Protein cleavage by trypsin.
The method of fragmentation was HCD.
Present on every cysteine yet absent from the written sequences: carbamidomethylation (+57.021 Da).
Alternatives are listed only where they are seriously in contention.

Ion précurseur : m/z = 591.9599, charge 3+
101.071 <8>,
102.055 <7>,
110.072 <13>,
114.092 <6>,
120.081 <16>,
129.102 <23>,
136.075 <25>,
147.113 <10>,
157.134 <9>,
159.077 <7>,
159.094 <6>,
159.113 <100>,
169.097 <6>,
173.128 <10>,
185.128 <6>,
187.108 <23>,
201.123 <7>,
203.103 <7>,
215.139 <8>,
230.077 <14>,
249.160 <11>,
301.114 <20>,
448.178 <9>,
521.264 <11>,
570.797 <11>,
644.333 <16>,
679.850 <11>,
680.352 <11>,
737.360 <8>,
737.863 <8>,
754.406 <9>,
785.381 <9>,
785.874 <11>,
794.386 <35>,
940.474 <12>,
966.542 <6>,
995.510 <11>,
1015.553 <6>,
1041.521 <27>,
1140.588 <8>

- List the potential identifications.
  SVNDAFVTGEWGRAHK (99%)

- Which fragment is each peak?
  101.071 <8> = unassigned,
102.055 <7> = imm. E,
110.072 <13> = imm. H,
114.092 <6> = unassigned,
120.081 <16> = imm. F,
129.102 <23> = y1-H2O+,
136.075 <25> = unassigned,
147.113 <10> = y1+,
157.134 <9> = unassigned,
159.077 <7> = TG internal,
159.094 <6> = imm. W,
159.113 <100> = a2+,
169.097 <6> = b2-H2O+,
173.128 <10> = VT-CO internal,
185.128 <6> = unassigned,
187.108 <23> = b2+,
201.123 <7> = VT internal,
203.103 <7> = unassigned,
215.139 <8> = unassigned,
230.077 <14> = ND internal,
249.160 <11> = unassigned,
301.114 <20> = NDA internal,
448.178 <9> = NDAF internal,
521.264 <11> = y9++,
570.797 <11> = y10++,
644.333 <16> = y11++,
679.850 <11> = y12++,
680.352 <11> = y12++ 13C,
737.360 <8> = y13++,
737.863 <8> = y13++ 13C,
754.406 <9> = y6+,
785.381 <9> = y14-H2O++,
785.874 <11> = y14-NH3++,
794.386 <35> = y14++,
940.474 <12> = y8+,
966.542 <6> = unassigned,
995.510 <11> = unassigned,
1015.553 <6> = unassigned,
1041.521 <27> = y9+,
1140.588 <8> = y10+

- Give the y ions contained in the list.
  y1, y6, y8, y9, y10, y11, y12, y13 and y14.

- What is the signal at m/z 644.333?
  You are looking at y11++ at m/z 644.333, which corresponds to the last 11 residues (FVTGEWGRAHK), charge 2+.